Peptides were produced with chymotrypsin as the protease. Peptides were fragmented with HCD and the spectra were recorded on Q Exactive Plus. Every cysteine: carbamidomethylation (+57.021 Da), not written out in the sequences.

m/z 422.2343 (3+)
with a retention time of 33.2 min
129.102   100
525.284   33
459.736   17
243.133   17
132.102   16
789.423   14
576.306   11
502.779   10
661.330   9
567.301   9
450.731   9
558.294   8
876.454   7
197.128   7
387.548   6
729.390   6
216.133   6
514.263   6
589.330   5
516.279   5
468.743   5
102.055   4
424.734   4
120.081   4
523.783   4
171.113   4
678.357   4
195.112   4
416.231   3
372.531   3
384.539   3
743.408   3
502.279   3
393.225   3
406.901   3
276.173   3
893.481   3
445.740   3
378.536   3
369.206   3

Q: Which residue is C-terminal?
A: Leucine or isoleucine [L/I].

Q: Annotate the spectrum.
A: 102.055: immonium E | 120.081: immonium F | 132.102: y1 | 216.133: b2 | 243.133: y2-H2O | 393.225: y9 3+ | 416.231: p-H2O 3+ | 502.779: b8 2+ | 514.263: internal VREE | 516.279: y8-H2O 2+ | 525.284: y8 2+ | 558.294: b9-H2O 2+ | 567.301: b9 2+ | 589.330: y9 2+ | 729.390: b6 | 876.454: b7

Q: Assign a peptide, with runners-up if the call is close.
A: SKVREEFKEL
Posterior probability: 0.99